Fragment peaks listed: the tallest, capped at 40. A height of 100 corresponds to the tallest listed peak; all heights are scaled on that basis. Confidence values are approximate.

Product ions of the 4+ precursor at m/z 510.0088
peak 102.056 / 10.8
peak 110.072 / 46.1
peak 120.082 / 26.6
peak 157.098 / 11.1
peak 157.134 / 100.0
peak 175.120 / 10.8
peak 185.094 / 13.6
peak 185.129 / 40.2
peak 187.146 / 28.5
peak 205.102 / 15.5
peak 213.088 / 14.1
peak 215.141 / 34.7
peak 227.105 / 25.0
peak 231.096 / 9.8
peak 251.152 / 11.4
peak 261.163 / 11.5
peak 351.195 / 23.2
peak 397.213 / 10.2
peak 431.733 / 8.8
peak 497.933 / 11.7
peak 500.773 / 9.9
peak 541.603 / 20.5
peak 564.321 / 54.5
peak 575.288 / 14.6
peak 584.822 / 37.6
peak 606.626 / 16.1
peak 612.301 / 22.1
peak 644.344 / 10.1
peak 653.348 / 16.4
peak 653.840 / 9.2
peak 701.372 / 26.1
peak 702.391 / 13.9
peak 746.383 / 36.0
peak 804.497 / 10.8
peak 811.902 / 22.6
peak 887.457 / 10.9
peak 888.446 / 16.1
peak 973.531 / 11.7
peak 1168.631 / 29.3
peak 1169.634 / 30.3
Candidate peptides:
- ALETMGEHPALWHFLER	99%
Modified residues: none; Elemental formula: C93H137N25O25S; Precursor error: +6.0 ppm; Share of listed intensity explained: 68%; Bond coverage: 11 of 16; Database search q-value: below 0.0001; Source protein: Metal transporter (C3Y92_00615, A0A4P6HX52); Residues: 259-275; Measured neutral mass: 2036.006 Da; Order not shown by the fragments: A1-L2, G6-E7, P9-A10, F14-E16
Ions assigned: y1 at 175.120 | y4 at 564.321 | y5 at 701.372 | y5++ at 351.195 | y6 at 887.457 | y7++ at 500.773 | y9 at 1168.631 | y9++ at 584.822 | y10++ at 653.348 | y12++ at 746.383 | y13++ at 811.902 | y13+++ at 541.603 | y14+++ at 575.288 | b2 at 185.129 | y10-H2O++ at 644.344 | b4-H2O at 397.213 | a2 at 157.134 | int(FL) at 261.163 | immonium E at 102.056 | immonium H at 110.072 | immonium F at 120.082 | y9 13C at 1169.634

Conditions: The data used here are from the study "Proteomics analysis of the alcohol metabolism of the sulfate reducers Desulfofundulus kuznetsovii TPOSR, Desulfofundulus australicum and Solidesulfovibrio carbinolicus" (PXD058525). The sample: material: cells; genotype: wild type; treatment: electron donor: methanol; dose: 20 mM; medium: sulfate basal medium with cobalt and vitamin B12; time: mid-exponential phase. Peptides were produced with trypsin as the protease. The peptide ions were fragmented by HCD; the mass spectrometer was Orbitrap Exploris 480.